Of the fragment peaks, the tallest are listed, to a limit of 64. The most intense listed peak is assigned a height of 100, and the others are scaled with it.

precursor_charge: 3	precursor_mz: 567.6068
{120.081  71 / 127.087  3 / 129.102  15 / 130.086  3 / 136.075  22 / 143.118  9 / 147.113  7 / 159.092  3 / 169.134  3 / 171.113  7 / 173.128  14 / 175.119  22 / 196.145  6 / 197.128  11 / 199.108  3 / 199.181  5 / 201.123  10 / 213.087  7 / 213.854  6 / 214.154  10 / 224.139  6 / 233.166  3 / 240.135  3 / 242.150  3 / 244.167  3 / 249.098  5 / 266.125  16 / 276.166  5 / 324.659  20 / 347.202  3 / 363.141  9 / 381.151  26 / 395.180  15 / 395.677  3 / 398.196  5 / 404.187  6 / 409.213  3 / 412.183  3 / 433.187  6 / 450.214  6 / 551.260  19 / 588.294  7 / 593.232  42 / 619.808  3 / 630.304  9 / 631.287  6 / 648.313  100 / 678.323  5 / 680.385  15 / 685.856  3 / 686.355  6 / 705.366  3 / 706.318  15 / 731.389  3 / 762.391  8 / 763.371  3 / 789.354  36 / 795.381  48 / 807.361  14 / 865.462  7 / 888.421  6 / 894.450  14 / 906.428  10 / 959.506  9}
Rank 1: HQDPDITVFPTC[+71.0371]TR
Assignment confidence: more likely than not, 75%
Precursor neutral mass: 1699.799 Da
Interpreted peaks:
{120.081  71 <imm. F> / 127.087  3 <?> / 129.102  15 <?> / 130.086  3 <?> / 136.075  22 <?> / 143.118  9 <?> / 147.113  7 <?> / 159.092  3 <?> / 169.134  3 <?> / 171.113  7 <int. PT-CO> / 173.128  14 <int. TV-CO> / 175.119  22 <y1> / 196.145  6 <?> / 197.128  11 <?> / 199.108  3 <int. PT> / 199.181  5 <?> / 201.123  10 <int. TV> / 213.087  7 <int. DP> / 213.854  6 <?> / 214.154  10 <?> / 224.139  6 <?> / 233.166  3 <?> / 240.135  3 <?> / 242.150  3 <?> / 244.167  3 <?> / 249.098  5 <b2-NH3> / 266.125  16 <b2> / 276.166  5 <y2> / 324.659  20 <y5++> / 347.202  3 <?> / 363.141  9 <b3-H2O> / 381.151  26 <b3> / 395.180  15 <b7-H2O++> / 395.677  3 <?> / 398.196  5 <y6++> / 404.187  6 <b7++> / 409.213  3 <?> / 412.183  3 <?> / 433.187  6 <y3-NH3> / 450.214  6 <y3> / 551.260  19 <y4> / 588.294  7 <?> / 593.232  42 <b5> / 619.808  3 <?> / 630.304  9 <y5-H2O> / 631.287  6 <y5-NH3> / 648.313  100 <y5> / 678.323  5 <a6> / 680.385  15 <?> / 685.856  3 <?> / 686.355  6 <?> / 705.366  3 <?> / 706.318  15 <b6> / 731.389  3 <?> / 762.391  8 <?> / 763.371  3 <?> / 789.354  36 <b7-H2O> / 795.381  48 <y6> / 807.361  14 <b7> / 865.462  7 <?> / 888.421  6 <b8-H2O> / 894.450  14 <y7> / 906.428  10 <b8> / 959.506  9 <?>}

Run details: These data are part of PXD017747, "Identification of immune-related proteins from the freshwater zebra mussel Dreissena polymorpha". Sample organism: Dreissena polymorpha. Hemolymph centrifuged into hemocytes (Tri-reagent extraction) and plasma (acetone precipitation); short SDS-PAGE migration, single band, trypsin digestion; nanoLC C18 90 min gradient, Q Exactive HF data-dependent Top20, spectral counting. Enzyme: trypsin. Acquisition was done on Q Exactive HF.